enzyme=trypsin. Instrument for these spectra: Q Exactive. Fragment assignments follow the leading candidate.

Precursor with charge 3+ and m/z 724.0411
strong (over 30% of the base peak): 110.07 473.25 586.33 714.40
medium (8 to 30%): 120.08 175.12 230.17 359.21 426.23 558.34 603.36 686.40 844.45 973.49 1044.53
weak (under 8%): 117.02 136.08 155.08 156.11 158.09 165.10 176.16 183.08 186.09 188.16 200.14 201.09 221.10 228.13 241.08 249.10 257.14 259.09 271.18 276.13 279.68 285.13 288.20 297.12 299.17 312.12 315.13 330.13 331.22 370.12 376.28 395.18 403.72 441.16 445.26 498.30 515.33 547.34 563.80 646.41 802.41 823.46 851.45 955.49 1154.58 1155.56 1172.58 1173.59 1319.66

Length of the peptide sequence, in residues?
16 residues in total.

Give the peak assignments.
imm. H: 110.07
imm. F: 120.08
y1-NH3: 158.09
y1: 175.12
int AE-H2O: 183.08
int AN: 186.09
int NI-CO: 200.14
int AE: 201.09
int NI: 228.13
whole tag: 230.17
int EE-H2O: 241.08
int HF-CO: 257.14
int EE: 259.09
y2-NH3: 271.18
int FQ: 276.13
int HF: 285.13
y2: 288.20
int EAN-H2O: 297.12
int ANL: 299.17
int AEE-H2O: 312.12
int EAN: 315.13
int AEE: 330.13
a1: 331.22
b1: 359.21
b5^2: 426.23
a2: 445.26
b2: 473.25
y4-NH3: 498.30
y4: 515.33
a3: 558.34
b7^2: 563.80
b3: 586.33
a4: 686.40
b4: 714.40
a5: 823.46
y7: 844.45
b5: 851.45
y8-H2O: 955.49
y8: 973.49
y9: 1044.53
y10-H2O: 1154.58
y10-NH3: 1155.56
y10: 1172.58
y10 13C: 1173.59
y11: 1319.66

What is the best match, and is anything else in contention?
[+229.1629]-ENIQHFQAEEEANLLR
Chance of being right: 99%
Could also be: -

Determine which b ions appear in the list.
b1, b2, b3, b4, b5 and b7.

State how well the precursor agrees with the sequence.
The calculated value is m/z 724.0412, and the resulting error is -0.1 ppm.

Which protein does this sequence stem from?
Serine/threonine-protein kinase TAO1 (TAOK1, Q7L7X3), residues 590 to 605.

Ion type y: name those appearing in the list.
y1, y2, y4, y7, y8, y9, y10 and y11.